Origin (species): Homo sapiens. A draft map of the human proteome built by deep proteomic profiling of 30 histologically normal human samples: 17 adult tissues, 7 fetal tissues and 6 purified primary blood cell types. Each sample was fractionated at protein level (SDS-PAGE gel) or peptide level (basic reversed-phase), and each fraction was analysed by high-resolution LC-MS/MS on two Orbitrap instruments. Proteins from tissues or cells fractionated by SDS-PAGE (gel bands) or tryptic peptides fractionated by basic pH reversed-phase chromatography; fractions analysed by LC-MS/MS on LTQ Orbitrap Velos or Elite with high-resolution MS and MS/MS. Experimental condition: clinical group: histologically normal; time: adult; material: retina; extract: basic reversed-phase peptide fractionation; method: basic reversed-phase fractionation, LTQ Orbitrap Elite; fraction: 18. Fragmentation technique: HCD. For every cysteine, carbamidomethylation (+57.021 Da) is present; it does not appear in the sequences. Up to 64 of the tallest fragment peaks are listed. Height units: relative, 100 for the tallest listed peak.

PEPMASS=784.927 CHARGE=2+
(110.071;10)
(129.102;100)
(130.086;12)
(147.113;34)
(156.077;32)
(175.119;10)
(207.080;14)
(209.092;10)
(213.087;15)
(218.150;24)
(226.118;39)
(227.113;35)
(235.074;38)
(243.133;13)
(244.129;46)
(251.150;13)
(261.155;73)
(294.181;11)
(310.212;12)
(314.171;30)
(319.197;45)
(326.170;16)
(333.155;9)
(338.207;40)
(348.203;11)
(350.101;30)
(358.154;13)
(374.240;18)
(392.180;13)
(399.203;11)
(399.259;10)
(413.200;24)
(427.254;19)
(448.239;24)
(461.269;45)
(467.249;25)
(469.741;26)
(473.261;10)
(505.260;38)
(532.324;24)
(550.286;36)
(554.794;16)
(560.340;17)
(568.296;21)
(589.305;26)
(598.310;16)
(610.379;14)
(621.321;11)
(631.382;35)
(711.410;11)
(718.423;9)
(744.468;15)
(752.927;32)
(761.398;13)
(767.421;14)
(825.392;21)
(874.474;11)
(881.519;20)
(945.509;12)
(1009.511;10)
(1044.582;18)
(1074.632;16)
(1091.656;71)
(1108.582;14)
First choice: M[Oxidation]SDKPLHLAVSLNK
Estimated confidence: confident
Modifications: oxidation on M1
Monoisotopic mass: 1567.8392 Da
Organism: Homo sapiens
Neutral mass: 1567.839 Da
Explained peaks:
(110.071;10) immonium H
(129.102;100) y1-H2O+
(130.086;12) y1-NH3+
(147.113;34) y1+
(156.077;32) n/a
(175.119;10) n/a
(207.080;14) a2+
(209.092;10) n/a
(213.087;15) n/a
(218.150;24) n/a
(226.118;39) n/a
(227.113;35) n/a
(235.074;38) b2+
(243.133;13) n/a
(244.129;46) y2-NH3+
(251.150;13) internal LH
(261.155;73) y2+
(294.181;11) n/a
(310.212;12) n/a
(314.171;30) n/a
(319.197;45) n/a
(326.170;16) n/a
(333.155;9) n/a
(338.207;40) n/a
(348.203;11) internal PLH
(350.101;30) b3+
(358.154;13) n/a
(374.240;18) y3+
(392.180;13) n/a
(399.203;11) n/a
(399.259;10) n/a
(413.200;24) b7++
(427.254;19) n/a
(448.239;24) n/a
(461.269;45) y4+
(467.249;25) n/a
(469.741;26) b8++
(473.261;10) n/a
(505.260;38) b9++
(532.324;24) internal PLHLA
(550.286;36) n/a
(554.794;16) b10++
(560.340;17) y5+
(568.296;21) n/a
(589.305;26) b11-H2O++
(598.310;16) b11++
(610.379;14) y11++
(621.321;11) n/a
(631.382;35) y6+
(711.410;11) y13++
(718.423;9) n/a
(744.468;15) y7+
(752.927;32) prec-CH4SO++
(761.398;13) b7-CH4SO+
(767.421;14) n/a
(825.392;21) b7+
(874.474;11) b8-CH4SO+
(881.519;20) y8+
(945.509;12) b9-CH4SO+
(1009.511;10) b9+
(1044.582;18) b10-CH4SO+
(1074.632;16) y10-NH3+
(1091.656;71) y10+
(1108.582;14) b10+